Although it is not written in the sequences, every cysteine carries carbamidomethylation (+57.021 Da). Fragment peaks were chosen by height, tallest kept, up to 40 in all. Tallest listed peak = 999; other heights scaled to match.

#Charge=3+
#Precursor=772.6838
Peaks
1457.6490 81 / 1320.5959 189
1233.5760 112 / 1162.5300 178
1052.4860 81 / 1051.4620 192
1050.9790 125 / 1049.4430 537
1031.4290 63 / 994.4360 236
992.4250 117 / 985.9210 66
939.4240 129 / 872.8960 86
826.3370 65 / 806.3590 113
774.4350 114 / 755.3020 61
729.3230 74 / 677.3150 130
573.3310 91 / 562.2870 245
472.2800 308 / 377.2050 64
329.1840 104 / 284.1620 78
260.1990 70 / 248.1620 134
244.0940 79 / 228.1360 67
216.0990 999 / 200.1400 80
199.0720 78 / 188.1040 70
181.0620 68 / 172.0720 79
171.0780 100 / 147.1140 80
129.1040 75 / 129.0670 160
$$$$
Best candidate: TNINESEAHSAIGGEEDGQETK
Match confidence: confident
Formula: C92H146N28O42 | Explained intensity: 71% | Bond coverage: 15 of 21 | Residues the ladder does not order: T1-N2, N4-E5, S6-A8, G14-E15, G18-Q19
Interpreted peaks:
147.1140	y(1)
248.1620	y(2)
377.2050	y(3)
562.2870	y(5)
677.3150	y(6)
806.3590	y(7)
992.4250	y(9)
1049.4430	y(10)
1162.5300	y(11)
1233.5760	y(12)
1320.5959	y(13)
1457.6490	y(14)
872.8960	y(17)^2
994.4360	y(19)^2
1050.9790	y(20)^2
216.0990	b(2)
329.1840	b(3)
129.1040	y(1)-H2O
1031.4290	y(10)-H2O
985.9210	y(19)-NH3^2
199.0720	b(2)-NH3
188.1040	a(2)
200.1400	int(NI-CO)
228.1360	int(NI)
244.0940	int(NE)

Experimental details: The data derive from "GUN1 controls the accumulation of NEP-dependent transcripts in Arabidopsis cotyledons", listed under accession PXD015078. Sample species: Arabidopsis thaliana. Sample details: strain: Col-0; genotype: wild type; material: seedlings (cotyledons); treatment: lincomycin; time: 6 days after sowing; extract: soluble protein fraction. Protease used: trypsin. The peptides were measured on Q Exactive.